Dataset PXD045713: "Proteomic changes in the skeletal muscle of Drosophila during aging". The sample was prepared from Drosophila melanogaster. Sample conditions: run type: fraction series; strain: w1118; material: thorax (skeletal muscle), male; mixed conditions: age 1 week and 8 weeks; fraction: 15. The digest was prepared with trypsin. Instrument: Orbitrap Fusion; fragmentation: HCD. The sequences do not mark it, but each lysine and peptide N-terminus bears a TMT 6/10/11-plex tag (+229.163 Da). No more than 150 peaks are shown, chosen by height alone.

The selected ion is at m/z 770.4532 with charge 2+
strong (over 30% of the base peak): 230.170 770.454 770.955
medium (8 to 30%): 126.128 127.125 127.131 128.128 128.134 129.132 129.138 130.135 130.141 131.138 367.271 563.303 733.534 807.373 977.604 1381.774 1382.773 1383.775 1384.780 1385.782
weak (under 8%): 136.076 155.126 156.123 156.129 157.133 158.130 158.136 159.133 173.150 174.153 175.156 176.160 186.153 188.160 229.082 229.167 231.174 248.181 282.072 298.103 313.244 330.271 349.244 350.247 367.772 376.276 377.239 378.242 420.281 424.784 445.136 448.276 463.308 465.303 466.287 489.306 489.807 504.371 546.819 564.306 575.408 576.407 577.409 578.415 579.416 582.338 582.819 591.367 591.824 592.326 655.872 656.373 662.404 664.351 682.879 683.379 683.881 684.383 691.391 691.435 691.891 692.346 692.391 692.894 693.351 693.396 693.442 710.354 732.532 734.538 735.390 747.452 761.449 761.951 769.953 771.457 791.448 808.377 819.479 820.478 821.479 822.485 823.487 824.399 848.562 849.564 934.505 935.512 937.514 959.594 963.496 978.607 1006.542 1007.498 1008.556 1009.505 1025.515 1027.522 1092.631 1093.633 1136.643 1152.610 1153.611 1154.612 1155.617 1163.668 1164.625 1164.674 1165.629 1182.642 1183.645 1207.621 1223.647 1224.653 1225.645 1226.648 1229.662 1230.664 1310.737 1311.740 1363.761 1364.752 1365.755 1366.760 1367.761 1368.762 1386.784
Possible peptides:
#1 FADEDKK, very strong, 99%
Formula: C61[13C]12H117N12[15N]3O20 | Precursor mass error: +0.4 ppm | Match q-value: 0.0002
Fragment matches: 126.128 [reporter], 127.125 [reporter], 127.131 [reporter], 128.128 [reporter], 128.134 [reporter], 129.132 [reporter], 129.138 [reporter], 130.135 [reporter], 130.141 [reporter], 131.138 [reporter], 230.170 [tag ion], 231.174 [tag ion M+1], 349.244 [a1], 350.247 [a1 M+1], 376.276 [y1], 377.239 [b1], 378.242 [b1 M+1], 420.281 [a2], 448.276 [b2], 489.306 [y4^2], 489.807 [y4^2 M+1], 546.819 [y5^2], 563.303 [b3], 564.306 [b3 M+1], 582.338 [y6^2], 582.819 [b6^2], 664.351 [a4], 692.346 [b4], 693.351 [b4 M+1], 733.534 [y2], 734.538 [y2 M+1], 761.449 [prec-H2O^2], 761.951 [prec-H2O^2 M+1], 770.454 [prec^2], 770.955 [prec^2 M+1], 771.457 [prec^2 M+2], 807.373 [b5], 808.377 [b5 M+1], 848.562 [y3], 849.564 [y3 M+1], 959.594 [y4-H2O], 977.604 [y4], 978.607 [y4 M+1], 1092.631 [y5], 1093.633 [y5 M+1], 1136.643 [a6], 1163.668 [y6], 1164.625 [b6], 1164.674 [y6 M+1], 1165.629 [b6 M+1]